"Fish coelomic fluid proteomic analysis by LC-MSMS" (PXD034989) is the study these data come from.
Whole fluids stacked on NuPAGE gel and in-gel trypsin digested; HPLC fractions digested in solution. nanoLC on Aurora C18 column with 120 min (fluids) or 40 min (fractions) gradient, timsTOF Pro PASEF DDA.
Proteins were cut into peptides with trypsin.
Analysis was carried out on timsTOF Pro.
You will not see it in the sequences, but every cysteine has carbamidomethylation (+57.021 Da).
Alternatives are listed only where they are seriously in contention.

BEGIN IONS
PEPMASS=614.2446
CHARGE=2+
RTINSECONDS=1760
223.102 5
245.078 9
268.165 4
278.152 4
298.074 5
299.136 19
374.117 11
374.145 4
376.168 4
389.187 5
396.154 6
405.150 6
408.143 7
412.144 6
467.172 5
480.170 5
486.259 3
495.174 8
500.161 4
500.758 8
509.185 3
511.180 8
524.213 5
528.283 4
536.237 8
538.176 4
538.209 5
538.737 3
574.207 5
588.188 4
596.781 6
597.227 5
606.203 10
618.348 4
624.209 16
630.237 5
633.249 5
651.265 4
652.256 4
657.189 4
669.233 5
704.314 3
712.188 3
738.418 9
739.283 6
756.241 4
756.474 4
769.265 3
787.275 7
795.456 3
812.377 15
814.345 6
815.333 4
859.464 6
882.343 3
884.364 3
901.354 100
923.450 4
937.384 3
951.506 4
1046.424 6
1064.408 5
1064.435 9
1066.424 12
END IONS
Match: YYSYDEEMK
Probability correct: 99%
Runners-up: none in contention
Modified residues: none; Elemental formula: C55H74N10O20S; Bond coverage: 6 of 8
Fragment annotation:
278.15 → y2
536.24 → y4
651.27 → y5
814.35 → y6
901.35 → y7
1064.44 → y8
389.19 → y3-H2O
633.25 → y5-H2O
1046.42 → y8-H2O
524.21 → y8-NH3++
396.15 → b3-H2O
299.14 → a2
374.12 → DEE internal
495.17 → SYDE internal